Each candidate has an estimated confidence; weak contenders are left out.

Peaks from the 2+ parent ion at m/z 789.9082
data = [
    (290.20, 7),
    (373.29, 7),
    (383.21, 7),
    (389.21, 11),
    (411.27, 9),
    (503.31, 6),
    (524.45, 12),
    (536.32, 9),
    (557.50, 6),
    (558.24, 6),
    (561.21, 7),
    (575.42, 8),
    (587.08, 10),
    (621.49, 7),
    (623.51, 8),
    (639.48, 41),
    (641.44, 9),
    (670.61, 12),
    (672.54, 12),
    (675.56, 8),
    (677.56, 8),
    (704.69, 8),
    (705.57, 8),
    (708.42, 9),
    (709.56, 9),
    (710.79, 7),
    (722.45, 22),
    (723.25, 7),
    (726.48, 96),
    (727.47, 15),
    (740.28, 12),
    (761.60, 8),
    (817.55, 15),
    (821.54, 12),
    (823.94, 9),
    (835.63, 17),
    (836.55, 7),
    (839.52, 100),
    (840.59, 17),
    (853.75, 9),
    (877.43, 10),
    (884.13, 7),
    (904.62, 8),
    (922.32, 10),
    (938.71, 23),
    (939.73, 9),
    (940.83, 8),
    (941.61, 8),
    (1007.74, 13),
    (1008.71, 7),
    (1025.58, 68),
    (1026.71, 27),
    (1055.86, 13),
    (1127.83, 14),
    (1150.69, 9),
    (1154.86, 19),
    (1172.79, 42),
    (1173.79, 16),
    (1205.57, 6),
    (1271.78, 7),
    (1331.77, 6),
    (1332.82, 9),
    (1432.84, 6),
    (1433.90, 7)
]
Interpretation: GYSVFSVLSDLYTK
Probability correct: 99%
Close rivals: none found
Modified residues: none
Chemical formula: C74H111N15O23
Calculated monoisotopic mass: 1577.7977 Da
Error: +2.6 ppm
Matched intensity: 72%
Species: Mesomycoplasma hyopneumoniae
Precursor neutral mass: 1577.802 Da
Peptide ends: one end was not made by the enzyme
Interpreted peaks:
- b3-H2O, 290.20
- b4-H2O, 389.21
- y3, 411.27
- y4, 524.45
- b5-H2O, 536.32
- y10²⁺, 587.08
- y5-H2O, 621.49
- b6-H2O, 623.51
- y5, 639.48
- b6, 641.44
- y6-H2O, 708.42
- b7-H2O, 722.45
- y6, 726.48
- y6 iso1, 727.47
- b7, 740.28
- y13²⁺, 761.60
- y7-H2O, 821.54
- b8-H2O, 835.63
- b8-H2O iso1, 836.55
- y7, 839.52
- y7 iso1, 840.59
- b8, 853.75
- y8, 938.71
- y8 iso1, 939.73
- y9-H2O, 1007.74
- y9, 1025.58
- y9 iso1, 1026.71
- b10, 1055.86
- b11-H2O, 1150.69
- y10, 1172.79
- y10 iso1, 1173.79
- y11, 1271.78
- b12, 1331.77
- b13, 1432.84

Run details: The study's record names Mesomycoplasma hyopneumoniae 232 and Mycoplasma feriruminatoris. The proteins had been digested by trypsin. Instrument: LTQ Orbitrap Velos, CID. Expect fragment mass errors of up to 0.5 m/z.